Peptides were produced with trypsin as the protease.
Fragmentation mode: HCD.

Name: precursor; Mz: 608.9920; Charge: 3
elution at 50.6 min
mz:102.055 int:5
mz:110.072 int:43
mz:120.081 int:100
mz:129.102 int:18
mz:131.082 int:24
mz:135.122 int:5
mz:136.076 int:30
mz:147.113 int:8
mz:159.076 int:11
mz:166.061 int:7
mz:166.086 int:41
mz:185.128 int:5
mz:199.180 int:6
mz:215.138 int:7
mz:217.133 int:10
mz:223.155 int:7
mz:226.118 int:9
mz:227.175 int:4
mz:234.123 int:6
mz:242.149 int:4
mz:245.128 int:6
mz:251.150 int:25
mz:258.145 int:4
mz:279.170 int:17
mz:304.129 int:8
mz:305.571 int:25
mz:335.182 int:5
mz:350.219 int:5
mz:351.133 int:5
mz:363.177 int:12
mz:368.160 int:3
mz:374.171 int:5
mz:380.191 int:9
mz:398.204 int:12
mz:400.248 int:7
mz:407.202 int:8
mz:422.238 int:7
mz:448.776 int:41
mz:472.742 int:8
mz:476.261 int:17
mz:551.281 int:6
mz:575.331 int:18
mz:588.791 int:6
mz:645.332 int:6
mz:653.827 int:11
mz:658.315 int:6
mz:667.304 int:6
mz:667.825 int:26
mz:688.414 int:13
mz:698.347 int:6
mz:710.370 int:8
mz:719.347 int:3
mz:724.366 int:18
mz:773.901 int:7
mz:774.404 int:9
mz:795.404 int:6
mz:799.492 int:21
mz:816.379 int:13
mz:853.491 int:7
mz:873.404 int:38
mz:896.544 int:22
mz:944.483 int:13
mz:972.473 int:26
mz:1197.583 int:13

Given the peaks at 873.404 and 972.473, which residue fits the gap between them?
Difference 99.069, in line with valine (V) (residue mass 99.068).

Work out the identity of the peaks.
166.086  y1 +F
279.170  y2 +L
853.491  y7
159.076  b2 +SA
816.379  b8
873.404  b9 +G
972.473  b10 +V
1197.583  b12 +PQ
667.825  b13^2 +H
724.366  b14^2 +L
773.901  b15^2 +V
131.082  a2
944.483  a10
223.155  internal-HL-CO
226.118  internal-PQ
251.150  internal-HL
350.219  internal-HLV
363.177  internal-PQH
476.261  internal-PQHL
575.331  internal-PQHLV
688.414  internal-PQHLVL
102.055  imm. E
110.072  imm. H
120.081  imm. F
774.404  b15^2 iso1

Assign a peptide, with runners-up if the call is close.
SAGSRIEDGVPQHLVLF
ID confidence: 0.99

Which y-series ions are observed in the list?
y1, y2 and y7.

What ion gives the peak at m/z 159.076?
m/z 159.076 is identified as b2, representing the first 2 residues (SA), charge 1+.